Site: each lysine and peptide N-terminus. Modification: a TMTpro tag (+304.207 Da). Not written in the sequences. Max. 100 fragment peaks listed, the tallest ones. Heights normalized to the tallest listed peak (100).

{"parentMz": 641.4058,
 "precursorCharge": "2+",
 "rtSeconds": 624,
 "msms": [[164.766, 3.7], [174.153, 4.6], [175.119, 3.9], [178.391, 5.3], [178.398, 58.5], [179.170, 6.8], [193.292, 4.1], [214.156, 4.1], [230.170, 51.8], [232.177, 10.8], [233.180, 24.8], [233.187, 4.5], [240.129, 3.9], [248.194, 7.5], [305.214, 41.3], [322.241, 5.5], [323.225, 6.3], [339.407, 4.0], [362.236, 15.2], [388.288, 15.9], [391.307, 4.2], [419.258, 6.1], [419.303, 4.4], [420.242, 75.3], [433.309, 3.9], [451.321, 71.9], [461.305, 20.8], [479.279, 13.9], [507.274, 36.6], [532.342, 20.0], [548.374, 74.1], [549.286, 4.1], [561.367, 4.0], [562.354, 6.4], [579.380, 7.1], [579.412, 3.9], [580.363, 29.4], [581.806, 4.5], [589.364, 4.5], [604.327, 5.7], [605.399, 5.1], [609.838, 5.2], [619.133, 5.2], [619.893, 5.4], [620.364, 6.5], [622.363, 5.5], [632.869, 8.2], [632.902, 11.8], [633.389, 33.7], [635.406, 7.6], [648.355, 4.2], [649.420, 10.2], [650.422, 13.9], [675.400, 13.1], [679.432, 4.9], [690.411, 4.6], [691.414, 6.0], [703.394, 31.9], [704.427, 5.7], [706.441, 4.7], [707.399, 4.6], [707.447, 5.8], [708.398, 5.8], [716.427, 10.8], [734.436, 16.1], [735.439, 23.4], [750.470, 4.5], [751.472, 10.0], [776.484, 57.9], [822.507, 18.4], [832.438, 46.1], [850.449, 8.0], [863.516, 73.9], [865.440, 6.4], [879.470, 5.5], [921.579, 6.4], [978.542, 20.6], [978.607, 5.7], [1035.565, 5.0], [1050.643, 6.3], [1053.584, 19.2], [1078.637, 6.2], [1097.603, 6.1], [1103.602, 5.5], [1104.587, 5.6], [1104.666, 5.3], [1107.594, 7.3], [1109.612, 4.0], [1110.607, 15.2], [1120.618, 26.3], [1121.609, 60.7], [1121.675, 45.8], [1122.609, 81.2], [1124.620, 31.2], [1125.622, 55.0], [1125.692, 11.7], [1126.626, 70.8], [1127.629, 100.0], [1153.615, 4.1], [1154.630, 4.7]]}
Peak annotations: 451.32 is y1; 548.37 is y2; 649.42 is y3; 750.47 is y4; 362.24 is b1; 461.31 is b2; 532.34 is b3; 633.39 is b4; 734.44 is b5; 716.43 is b5-H2O; 433.31 is a2; 605.40 is a4; 706.44 is a5; 305.21 is cleaved tag
Candidates, best first:
- GVATTPK (confidence 98%)
Elemental formula: C45[13C]14H102N10[15N]4O16; Theoretical neutral mass: 1280.7949 Da; Precursor error: +1.6 ppm; Matched intensity: 19%; Source protein: EH domain-containing and endocytosis protein 1 (EDE1, P34216); Location: 1336-1342

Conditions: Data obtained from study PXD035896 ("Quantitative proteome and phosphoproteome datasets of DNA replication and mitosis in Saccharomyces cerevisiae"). The sample was sourced from Saccharomyces cerevisiae. Sample conditions: strain: W303; material: cells; genotype: wild type; medium: YEPD (yeast extract, peptone, glucose); method: TMT isobaric labelling. The protein sample was treated with trypsin for digestion. Fragmentation | HCD.